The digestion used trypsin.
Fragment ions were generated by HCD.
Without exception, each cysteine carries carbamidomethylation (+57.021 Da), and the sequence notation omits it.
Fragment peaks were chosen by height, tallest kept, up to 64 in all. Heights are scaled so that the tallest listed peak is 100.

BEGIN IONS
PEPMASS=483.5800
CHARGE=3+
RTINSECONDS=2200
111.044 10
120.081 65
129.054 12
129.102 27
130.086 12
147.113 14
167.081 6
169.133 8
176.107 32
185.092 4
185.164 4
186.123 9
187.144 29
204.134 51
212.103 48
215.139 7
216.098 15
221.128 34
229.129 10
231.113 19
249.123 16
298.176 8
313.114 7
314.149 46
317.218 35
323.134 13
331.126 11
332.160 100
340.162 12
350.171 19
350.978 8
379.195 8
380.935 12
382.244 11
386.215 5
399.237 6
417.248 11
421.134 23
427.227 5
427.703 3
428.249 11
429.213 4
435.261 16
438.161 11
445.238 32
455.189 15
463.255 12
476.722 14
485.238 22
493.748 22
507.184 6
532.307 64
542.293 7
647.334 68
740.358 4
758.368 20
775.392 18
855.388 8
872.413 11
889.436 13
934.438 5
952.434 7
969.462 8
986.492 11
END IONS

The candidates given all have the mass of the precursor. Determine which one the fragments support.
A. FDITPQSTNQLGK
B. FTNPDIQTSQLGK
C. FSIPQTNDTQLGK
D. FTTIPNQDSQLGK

Answer D: FTTIPNQDSQLGK.

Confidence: fairly high, 90%
Ions assigned:
147.113	y1
204.134	y2
317.218	y3
532.307	y5
647.334	y6
775.392	y7
889.436	y8
986.492	y9
493.748	y9^2
249.123	b2
350.171	b3
463.255	b4
129.102	y1-H2O
130.086	y1-NH3
186.123	y2-H2O
428.249	y4-NH3
758.368	y7-NH3
379.195	y7-H2O^2
872.413	y8-NH3
969.462	y9-NH3
485.238	y9-NH3^2
231.113	b2-H2O
332.160	b3-H2O
542.293	b5-H2O
221.128	a2
435.261	a4
187.144	internal-TI-CO
212.103	internal-PN
215.139	internal-TI
216.098	internal-SQ
313.114	internal-QDS-H2O
331.126	internal-QDS
340.162	internal-PNQ
455.189	internal-PNQD
120.081	Imm-F